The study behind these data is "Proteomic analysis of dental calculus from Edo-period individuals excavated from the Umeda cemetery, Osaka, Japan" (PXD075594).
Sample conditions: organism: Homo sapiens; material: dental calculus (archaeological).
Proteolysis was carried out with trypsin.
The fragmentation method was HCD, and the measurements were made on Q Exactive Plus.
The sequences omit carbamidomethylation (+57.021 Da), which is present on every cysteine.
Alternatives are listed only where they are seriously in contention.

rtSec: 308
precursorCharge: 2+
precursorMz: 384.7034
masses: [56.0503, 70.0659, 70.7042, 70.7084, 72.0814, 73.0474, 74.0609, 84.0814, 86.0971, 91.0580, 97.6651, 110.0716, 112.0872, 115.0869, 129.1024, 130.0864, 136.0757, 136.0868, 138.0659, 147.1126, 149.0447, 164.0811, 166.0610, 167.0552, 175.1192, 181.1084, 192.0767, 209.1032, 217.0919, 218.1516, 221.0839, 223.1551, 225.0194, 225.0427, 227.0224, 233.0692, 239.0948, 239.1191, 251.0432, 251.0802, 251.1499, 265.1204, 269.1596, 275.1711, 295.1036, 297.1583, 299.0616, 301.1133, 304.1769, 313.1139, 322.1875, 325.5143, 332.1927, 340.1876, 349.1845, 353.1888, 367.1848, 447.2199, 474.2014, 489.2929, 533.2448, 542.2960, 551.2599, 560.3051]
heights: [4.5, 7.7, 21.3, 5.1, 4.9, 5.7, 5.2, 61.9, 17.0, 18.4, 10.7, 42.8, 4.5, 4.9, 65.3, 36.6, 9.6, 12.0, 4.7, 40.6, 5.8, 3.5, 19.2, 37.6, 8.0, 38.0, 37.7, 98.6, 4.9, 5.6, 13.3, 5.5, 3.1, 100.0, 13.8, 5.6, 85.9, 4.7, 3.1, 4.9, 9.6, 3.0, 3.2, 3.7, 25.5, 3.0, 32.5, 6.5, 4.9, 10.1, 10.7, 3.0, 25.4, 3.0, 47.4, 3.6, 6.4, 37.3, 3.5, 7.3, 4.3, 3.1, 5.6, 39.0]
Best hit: AHLDGGAK [uncertain, 50%]; or AHIDGGAK [uncertain, 50%]
Assigned peaks for the first candidate: {"y1": 147.1126, "y2": 218.1516, "y3": 275.1711, "y4": 332.1927, "y5": 447.2199, "y6": 560.3051, "y7^2": 349.1845, "b2": 209.1032, "b3": 322.1875, "b6": 551.2599, "y1-H2O": 129.1024, "y1-NH3": 130.0864, "y6-H2O": 542.2960, "b3-H2O": 304.1769, "b6-H2O": 533.2448, "a2": 181.1084, "int(DGGA)": 301.1133, "immonium K-NH3": 84.0814, "immonium L/I": 86.0971, "immonium H": 110.0716}